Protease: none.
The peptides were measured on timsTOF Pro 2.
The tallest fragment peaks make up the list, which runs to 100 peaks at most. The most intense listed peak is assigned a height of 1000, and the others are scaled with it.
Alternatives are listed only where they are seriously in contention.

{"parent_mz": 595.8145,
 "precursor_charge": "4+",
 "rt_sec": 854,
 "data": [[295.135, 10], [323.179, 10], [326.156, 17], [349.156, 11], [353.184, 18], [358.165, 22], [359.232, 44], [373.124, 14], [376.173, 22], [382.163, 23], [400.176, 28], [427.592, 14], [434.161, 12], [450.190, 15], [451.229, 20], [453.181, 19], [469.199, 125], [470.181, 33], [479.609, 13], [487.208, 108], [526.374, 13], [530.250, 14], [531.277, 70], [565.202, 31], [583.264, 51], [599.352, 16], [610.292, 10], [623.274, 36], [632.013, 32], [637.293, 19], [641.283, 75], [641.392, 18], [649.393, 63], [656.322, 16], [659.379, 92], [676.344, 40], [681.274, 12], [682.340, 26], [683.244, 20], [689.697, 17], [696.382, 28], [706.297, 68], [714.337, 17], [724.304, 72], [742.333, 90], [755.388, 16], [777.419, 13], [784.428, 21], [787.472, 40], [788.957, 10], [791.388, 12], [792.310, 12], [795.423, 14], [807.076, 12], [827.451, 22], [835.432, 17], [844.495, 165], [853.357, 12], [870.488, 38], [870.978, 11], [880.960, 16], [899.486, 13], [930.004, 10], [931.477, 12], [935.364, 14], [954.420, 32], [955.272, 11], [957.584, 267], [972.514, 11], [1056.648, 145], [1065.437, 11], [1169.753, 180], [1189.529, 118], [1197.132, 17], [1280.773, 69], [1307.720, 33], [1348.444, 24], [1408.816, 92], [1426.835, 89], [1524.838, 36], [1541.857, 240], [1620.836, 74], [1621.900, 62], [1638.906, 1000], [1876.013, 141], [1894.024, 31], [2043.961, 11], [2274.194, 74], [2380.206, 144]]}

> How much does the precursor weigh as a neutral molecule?
From (m/z − 1.00728) × 4 we get 2379.229 Da.

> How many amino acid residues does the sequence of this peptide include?
23 residues long.

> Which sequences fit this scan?
SPSSQPGTPDEQLVLGKKGDIAR, confident

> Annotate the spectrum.
1638.906 y15; 957.584 y9; 1541.857 y14; 844.495 y8; 1056.648 y10; 2380.206 parent; 1876.013 y18-H2O; 469.199 b5-H2O; 487.208 b5; 659.379 y6; 1408.816 y13-H2O; 742.333 b8; 1426.835 y13; 641.283 b7; 531.277 y5; 1280.773 y12-NH3; 649.393 y12²⁺; 1621.900 y15-NH3; 583.264 internal PDEQL; 359.232 y3; 787.472 y7; 870.488 y16²⁺; 1524.838 y14-NH3; 623.274 b7-H2O; 470.181 b5-NH3; 954.420 b10; 632.013 y18³⁺; 1894.024 y18; 400.176 internal PSSQ; 682.340 internal PDEQLV; 353.184 internal PGTP; 714.337 a8; 1065.437 b11-H2O; 870.978 y16²⁺ 13C